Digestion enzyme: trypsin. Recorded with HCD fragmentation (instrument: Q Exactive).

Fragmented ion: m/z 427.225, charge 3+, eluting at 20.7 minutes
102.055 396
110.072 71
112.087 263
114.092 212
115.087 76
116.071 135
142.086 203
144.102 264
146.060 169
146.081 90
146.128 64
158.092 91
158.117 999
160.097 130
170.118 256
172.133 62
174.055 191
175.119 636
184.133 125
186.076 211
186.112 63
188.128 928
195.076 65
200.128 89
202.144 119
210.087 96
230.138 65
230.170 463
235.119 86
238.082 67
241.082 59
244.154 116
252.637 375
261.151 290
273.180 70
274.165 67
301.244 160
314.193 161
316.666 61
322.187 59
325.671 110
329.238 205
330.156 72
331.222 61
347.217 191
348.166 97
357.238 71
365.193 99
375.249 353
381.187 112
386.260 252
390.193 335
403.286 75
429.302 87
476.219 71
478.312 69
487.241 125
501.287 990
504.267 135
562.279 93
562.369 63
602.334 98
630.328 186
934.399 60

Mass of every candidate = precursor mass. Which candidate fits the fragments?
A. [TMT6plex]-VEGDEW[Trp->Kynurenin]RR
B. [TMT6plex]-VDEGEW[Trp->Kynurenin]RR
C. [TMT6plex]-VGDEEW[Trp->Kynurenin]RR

[TMT6plex]-VGDEEW[Trp->Kynurenin]RR, candidate C. Matched b and y ions: 7 for A, 7 for B and 10 for C.

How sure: 0.90
Ions assigned: y(1) 175.119; y(2) 331.222; y(3)++ 261.151; y(4)++ 325.671; y(5)++ 390.193; y(7)++ 476.219; b(1) 329.238; b(2) 386.260; b(3) 501.287; b(4) 630.328; y(1)-NH3 158.092; y(2)-NH3 314.193; y(3)-NH3 504.267; y(3)-NH3++ 252.637; y(4)-H2O++ 316.666; y(5)-H2O++ 381.187; y(7)-NH3 934.399; a(1) 301.244; a(4) 602.334; immonium E 102.055; immonium R-NH3 112.087; tag ion 230.170